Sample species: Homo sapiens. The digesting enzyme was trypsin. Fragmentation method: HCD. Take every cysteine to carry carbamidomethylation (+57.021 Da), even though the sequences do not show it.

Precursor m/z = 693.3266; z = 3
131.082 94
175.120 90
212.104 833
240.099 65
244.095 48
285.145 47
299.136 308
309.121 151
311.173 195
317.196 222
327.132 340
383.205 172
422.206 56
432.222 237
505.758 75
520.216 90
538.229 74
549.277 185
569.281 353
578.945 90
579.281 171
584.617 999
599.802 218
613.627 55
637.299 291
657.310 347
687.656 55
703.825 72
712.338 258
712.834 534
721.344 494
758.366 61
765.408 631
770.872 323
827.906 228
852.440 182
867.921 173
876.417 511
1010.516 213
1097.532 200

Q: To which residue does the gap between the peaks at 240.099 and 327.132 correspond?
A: The step is 87.033; serine (S) has residue mass 87.032 and matches it.

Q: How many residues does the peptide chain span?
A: 21 residues long.

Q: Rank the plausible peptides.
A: (-17.03)-QGASPNVQDTSGTSPVHDAAR
Assignment confidence: secure, 99%

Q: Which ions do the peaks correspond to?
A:
a3 212.104
y7 765.408
y14-NH3++ 712.834
y17++ 876.417
y14++ 721.344
y5 569.281
y13++ 657.310
b4 327.132
y15++ 770.872
a4 299.136
b7 637.299
y14-H2O++ 712.338
y4 432.222
y16++ 827.906
y3 317.196
y12++ 599.802
y10 1010.516
y11 1097.532
int PNV 311.173
y11++ 549.277
y8 852.440
y17-NH3++ 867.921
y7++ 383.205
b4-H2O 309.121
b6-H2O 520.216
y1 175.120
y10++ 505.758
b6 538.229
b3 240.099
y18+++ 613.627
precursor-NH3+++ 687.656
int QD 244.095
y5++ 285.145